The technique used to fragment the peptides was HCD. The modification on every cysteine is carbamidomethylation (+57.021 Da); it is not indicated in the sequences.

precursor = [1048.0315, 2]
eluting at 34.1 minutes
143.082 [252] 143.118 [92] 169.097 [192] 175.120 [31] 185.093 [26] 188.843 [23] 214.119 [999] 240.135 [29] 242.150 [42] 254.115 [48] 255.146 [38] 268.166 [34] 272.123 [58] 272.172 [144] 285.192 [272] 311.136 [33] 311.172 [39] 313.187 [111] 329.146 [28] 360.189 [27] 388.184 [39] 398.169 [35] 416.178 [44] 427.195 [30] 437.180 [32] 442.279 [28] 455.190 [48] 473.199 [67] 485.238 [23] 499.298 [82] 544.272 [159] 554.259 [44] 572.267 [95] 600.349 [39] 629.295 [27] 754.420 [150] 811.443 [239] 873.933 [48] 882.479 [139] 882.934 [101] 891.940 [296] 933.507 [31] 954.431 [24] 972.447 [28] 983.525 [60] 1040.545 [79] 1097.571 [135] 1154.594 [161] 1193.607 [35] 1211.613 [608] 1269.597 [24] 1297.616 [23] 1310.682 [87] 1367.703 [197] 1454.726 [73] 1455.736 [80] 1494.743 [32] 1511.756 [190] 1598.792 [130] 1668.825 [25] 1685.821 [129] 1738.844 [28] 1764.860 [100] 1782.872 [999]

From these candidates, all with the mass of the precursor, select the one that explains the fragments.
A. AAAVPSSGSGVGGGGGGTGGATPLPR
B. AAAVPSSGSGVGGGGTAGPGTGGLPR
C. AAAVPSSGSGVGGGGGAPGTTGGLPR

Candidate B. Matched b and y ion counts: 18 for A, 24 for B and 21 for C.

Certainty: 99%
Ion assignments: 175.120 y1, 272.172 y2, 442.279 y4, 499.298 y5, 600.349 y6, 754.420 y8, 811.443 y9, 882.479 y10, 983.525 y11, 1040.545 y12, 1097.571 y13, 1154.594 y14, 1211.613 y15, 1310.682 y16, 1367.703 y17, 1454.726 y18, 1511.756 y19, 1598.792 y20, 1685.821 y21, 1782.872 y22, 891.940 y22++, 143.082 b2, 214.119 b3, 313.187 b4, 255.146 y2-NH3, 1193.607 y15-H2O, 1494.743 y19-NH3, 1764.860 y22-H2O, 882.934 y22-H2O++, 285.192 a4, 185.093 internal PS, 242.150 internal AAV, 254.115 internal PSS-H2O, 268.166 internal AVP, 272.123 internal PSS, 329.146 internal PSSG, 416.178 internal PSSGS, 473.199 internal PSSGSG, 1455.736 y18 M+1